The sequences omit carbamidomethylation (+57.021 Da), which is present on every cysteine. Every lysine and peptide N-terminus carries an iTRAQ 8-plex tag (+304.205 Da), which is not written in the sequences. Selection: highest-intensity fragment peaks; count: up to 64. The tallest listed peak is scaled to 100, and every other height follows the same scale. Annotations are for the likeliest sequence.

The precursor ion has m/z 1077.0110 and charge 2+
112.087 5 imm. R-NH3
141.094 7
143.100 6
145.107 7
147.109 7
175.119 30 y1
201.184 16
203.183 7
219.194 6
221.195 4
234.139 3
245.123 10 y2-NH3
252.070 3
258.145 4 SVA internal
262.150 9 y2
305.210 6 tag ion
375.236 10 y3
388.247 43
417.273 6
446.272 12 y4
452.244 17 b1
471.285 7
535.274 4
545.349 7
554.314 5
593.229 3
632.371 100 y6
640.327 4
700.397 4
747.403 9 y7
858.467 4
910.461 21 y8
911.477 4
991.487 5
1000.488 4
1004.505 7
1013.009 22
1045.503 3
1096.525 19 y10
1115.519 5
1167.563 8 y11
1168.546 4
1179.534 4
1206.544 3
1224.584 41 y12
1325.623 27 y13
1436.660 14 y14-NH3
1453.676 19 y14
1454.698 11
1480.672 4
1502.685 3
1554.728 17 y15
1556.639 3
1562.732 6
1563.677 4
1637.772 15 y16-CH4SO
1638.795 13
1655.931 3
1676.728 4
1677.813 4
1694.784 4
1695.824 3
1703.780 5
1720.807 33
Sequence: M(ox)M(ox)TQTGAGEYDSVALSR
Confidence: very strong
Modifications: oxidation on M1 and oxidation on M2
Calculated monoisotopic mass: 2152.0083 Da
Mass error: -0.4 ppm
Cleavages seen: 14 of 16
Protein match: Peptidase M16C associated domain-containing protein (PHATRDRAFT_232, B7FSD7)
Residues: 582-598
Order not fixed by the main ion series: G8-E9, S12-V13

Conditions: The sample material stems from Phaeodactylum tricornutum. Protease for the digest: trypsin. Spectra from LTQ Orbitrap Velos.